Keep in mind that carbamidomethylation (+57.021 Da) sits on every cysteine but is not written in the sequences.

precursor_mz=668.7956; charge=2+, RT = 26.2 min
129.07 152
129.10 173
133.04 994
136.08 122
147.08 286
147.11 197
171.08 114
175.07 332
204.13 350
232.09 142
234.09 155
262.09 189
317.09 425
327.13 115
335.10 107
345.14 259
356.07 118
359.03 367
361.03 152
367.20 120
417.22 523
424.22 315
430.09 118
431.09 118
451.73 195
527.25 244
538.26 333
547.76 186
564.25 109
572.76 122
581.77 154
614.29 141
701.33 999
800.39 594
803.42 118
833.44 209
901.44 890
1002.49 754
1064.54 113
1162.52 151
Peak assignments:
* 129.10 = y1-H2O
* 133.04 = Imm-C(cam)
* 136.08 = Imm-Y
* 147.08 = a2
* 147.11 = y1
* 175.07 = b2
* 204.13 = y2
* 234.09 = internal CT-CO
* 262.09 = internal CT
* 317.09 = b3-H2O
* 335.10 = b3
* 367.20 = y3
* 424.22 = y4
* 538.26 = y5
* 572.76 = y10-H2O 2+
* 581.77 = y10 2+
* 701.33 = y6
* 800.39 = y7
* 901.44 = y8
* 1002.49 = y9
* 1162.52 = y10
Peptide: SSCTTVYNGYGK, very high
PTMs: only the fixed ones | Error: +0.1 ppm | Organism: Homo sapiens | Observed mass: 1335.577 Da | Order taken from the database: none

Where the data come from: The analysed material came from Homo sapiens. Sample conditions: strain: U2OS; treatment: untreated; time: 0 h; extract: His10-SUMO-2 conjugate purification (denaturing). Digestion enzyme: trypsin. Note that fragmentation was by HCD.